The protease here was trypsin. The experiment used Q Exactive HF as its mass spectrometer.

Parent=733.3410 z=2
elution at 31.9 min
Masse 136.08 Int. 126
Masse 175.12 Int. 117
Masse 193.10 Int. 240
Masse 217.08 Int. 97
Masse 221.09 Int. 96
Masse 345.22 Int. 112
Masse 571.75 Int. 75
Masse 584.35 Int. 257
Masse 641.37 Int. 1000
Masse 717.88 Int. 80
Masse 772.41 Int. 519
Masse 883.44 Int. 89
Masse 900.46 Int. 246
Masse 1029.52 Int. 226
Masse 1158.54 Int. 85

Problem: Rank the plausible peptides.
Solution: GYSEEQMGPAAGIR (0.99)

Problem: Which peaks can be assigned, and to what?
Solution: imm Y at 136.08; y1 at 175.12; a2 at 193.10; internal SE at 217.08; b2 at 221.09; y3 at 345.22; y6 at 584.35; y7 at 641.37; y8 at 772.41; y9-17 at 883.44; y9 at 900.46; y10 at 1029.52; y11 at 1158.54